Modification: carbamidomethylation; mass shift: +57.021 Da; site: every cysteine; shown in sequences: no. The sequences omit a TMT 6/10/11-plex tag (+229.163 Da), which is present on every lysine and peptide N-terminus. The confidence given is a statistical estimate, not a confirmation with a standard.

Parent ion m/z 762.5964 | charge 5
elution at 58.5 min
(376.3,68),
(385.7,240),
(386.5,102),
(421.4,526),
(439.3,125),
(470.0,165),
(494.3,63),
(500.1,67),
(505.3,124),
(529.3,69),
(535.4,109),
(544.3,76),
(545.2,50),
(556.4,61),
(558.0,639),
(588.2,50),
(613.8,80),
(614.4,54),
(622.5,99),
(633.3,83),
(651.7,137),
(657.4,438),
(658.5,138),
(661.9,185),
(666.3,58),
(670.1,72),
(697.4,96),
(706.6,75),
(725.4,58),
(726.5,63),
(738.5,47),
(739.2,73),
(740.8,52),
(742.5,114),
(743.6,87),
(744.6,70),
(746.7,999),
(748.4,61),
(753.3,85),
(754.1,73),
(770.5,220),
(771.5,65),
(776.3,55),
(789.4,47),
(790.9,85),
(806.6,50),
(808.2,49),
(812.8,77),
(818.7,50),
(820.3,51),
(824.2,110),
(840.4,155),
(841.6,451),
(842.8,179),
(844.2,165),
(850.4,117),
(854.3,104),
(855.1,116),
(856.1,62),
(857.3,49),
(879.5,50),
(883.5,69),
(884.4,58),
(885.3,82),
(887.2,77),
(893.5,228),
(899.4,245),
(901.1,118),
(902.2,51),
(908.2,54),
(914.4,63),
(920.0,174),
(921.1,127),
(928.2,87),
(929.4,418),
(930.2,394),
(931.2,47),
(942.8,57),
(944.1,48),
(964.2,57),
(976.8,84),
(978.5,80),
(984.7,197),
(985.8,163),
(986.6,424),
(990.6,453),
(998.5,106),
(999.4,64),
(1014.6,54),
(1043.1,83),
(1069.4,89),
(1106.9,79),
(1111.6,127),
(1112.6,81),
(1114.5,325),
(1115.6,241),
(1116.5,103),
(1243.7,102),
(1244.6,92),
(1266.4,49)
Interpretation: NSLLIAPMPTASTAQILGNNESIEPYTSNIYTR, probability 0.99
Mods: only the fixed ones; Formula: C164[13C]4H271N42[15N]O55S; Precursor error: -2.6 ppm; From protein: Ribonucleoside-diphosphate reductase large subunit (RRM1, P23921); Location: 595-627; Protein's organism: Homo sapiens; Neutral mass: 3807.946 Da; Residues whose order the peaks leave open: N1-L3, P7-I16, N20-I23, P25-Y26, N29-I30, Y31-R33
Fragment annotation:
ion	m/z
b6²⁺	421.4
y3	439.3
b3	544.3
y9²⁺	558.0
y10²⁺	622.5
b4	657.4
b4+i	658.5
y5	666.3
y6	753.3
b5	770.5
b5+i	771.5
b6	841.6
b6+i	842.8
y14²⁺	844.2
y7	854.3
y15²⁺	901.1
b16²⁺	920.0
y16²⁺	929.4
b17²⁺	976.8
y9	1114.5
y9+i	1115.6
y10	1243.7
y10+i	1244.6

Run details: The sample comes from Homo sapiens. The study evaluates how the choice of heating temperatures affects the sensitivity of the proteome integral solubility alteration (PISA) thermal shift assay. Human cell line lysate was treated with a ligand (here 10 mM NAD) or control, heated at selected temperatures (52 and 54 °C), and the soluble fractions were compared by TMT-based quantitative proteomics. Recorded for this sample: material: cell line lysate. Digestion of the proteins employed trypsin. The peptide ions were fragmented by CID; the mass spectrometer was Orbitrap Fusion. Fragment m/z values are accurate only to about 0.5.